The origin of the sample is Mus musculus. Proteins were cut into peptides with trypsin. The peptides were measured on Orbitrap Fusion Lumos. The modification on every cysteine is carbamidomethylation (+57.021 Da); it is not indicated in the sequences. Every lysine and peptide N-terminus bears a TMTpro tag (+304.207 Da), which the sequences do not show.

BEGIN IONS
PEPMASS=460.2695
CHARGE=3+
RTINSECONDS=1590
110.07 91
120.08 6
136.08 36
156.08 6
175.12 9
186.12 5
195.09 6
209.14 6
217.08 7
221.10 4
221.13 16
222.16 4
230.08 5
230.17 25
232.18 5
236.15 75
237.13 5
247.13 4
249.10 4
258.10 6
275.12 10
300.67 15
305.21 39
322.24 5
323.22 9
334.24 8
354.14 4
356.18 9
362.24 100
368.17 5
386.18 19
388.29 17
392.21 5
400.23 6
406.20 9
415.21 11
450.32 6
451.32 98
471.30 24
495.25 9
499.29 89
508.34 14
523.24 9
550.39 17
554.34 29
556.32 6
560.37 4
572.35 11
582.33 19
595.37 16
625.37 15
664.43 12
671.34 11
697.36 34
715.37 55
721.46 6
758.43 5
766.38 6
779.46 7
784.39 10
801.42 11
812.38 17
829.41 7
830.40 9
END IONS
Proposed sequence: GHTDNVK - 0.99
Modified residues: only the fixed ones; Error: +0.4 ppm; Bond coverage: 6 of 6; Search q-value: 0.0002; Source protein: WD repeat-containing protein 48 (Wdr48, Q8BH57); Position in protein: 208-214; Protein's organism: Mus musculus; Neutral mass: 1377.787 Da; Stretches of unproven order: none
Peak identities: 451.32 -> y1 | 550.39 -> y2 | 664.43 -> y3 | 779.46 -> y4 | 362.24 -> b1 | 499.29 -> b2 | 300.67 -> b3^2 | 715.37 -> b4 | 829.41 -> b5 | 415.21 -> b5^2 | 582.33 -> b3-H2O | 697.36 -> b4-H2O | 812.38 -> b5-NH3 | 406.20 -> b5-H2O^2 | 334.24 -> a1 | 471.30 -> a2 | 572.35 -> a3 | 801.42 -> a5 | 217.08 -> TD internal | 230.08 -> DN internal | 354.14 -> HTD internal | 110.07 -> imm H | 305.21 -> intact tag